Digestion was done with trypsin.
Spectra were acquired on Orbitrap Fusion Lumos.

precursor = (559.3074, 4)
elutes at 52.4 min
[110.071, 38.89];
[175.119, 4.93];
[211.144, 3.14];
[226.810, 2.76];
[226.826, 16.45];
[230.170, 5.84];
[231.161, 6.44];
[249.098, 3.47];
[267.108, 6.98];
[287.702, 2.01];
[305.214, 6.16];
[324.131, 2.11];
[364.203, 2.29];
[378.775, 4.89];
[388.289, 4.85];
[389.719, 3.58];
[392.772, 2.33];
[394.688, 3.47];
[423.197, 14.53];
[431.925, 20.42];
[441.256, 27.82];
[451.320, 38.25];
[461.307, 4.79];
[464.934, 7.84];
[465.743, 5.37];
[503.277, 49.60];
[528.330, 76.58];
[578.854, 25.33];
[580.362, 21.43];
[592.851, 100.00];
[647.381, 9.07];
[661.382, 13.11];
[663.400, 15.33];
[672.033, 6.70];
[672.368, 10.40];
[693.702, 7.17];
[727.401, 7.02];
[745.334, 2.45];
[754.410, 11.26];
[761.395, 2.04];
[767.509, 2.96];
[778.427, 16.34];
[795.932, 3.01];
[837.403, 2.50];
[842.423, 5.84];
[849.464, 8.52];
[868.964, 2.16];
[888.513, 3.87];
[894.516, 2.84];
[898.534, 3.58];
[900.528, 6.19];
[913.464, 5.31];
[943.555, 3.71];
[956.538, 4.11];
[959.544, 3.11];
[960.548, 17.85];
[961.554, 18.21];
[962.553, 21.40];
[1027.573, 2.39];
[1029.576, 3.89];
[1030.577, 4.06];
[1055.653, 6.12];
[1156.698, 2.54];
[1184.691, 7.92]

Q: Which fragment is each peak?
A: 592.851 -> b8++, 528.330 -> b7++, 503.277 -> b11+++, 110.071 -> imm H, 451.320 -> y1, 441.256 -> b9+++, 580.362 -> y2, 778.427 -> y4-CH4SO, 663.400 -> y3-CH4SO, 661.382 -> b9++, 754.410 -> b11++, 849.464 -> y5-CH4SO, 1184.691 -> b8, 464.934 -> b10+++, 727.401 -> y3, 267.108 -> EH internal, 231.161 -> b1++, 305.214 -> intact tag, 1055.653 -> b7, 842.423 -> y4, 913.464 -> y5, 249.098 -> EH-H2O internal, 211.144 -> IP internal, 767.509 -> b4-NH3, 1156.698 -> a8, 392.772 -> b4++, 364.203 -> y3++, 324.131 -> HAD internal, 287.702 -> b2++

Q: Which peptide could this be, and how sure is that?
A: (+304.21)-RIPIVGDEHADM(+15.99)EK(+304.21)
Confidence: very high, 99%

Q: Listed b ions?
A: b1, b2, b4, b7, b8, b9, b10 and b11.

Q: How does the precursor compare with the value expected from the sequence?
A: Referenced to the computed m/z of 559.3078, the error is -0.8 ppm.